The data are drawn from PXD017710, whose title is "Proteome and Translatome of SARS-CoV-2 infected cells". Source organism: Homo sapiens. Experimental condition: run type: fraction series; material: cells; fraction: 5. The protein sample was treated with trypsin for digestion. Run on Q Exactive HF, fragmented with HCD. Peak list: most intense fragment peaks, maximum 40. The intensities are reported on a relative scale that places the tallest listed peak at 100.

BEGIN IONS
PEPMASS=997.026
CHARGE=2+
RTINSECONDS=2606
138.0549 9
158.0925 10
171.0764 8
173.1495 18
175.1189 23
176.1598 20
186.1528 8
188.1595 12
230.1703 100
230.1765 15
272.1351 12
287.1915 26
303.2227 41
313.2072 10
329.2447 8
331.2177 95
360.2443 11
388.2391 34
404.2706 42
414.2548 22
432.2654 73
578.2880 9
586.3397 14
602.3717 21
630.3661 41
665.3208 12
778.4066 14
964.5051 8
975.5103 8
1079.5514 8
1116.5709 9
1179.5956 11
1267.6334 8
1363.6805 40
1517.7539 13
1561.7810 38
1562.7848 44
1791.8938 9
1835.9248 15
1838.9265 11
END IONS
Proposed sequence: (+229.16)-TTPTPSTNSVLSTSTNR 99%
Theoretical neutral mass: 1992.0327 Da
Intensity explained: 72%
From protein: Serine/threonine-protein kinase MARK2 (MARK2, Q7KZI7)
Organism: Homo sapiens
Assignments:
mz,ion
230.1703,whole tag
331.2177,b1
432.2654,b2
1562.7848,y15 M+1
404.2706,a2
303.2227,a1
630.3661,b4
1363.6805,y13
1561.7810,y15
175.1189,y1
414.2548,b2-H2O
602.3717,a4
778.4066,y7
272.1351,y2-NH3
665.3208,y6
1179.5956,y11
158.0925,y1-NH3
1116.5709,b9
578.2880,y5
964.5051,y9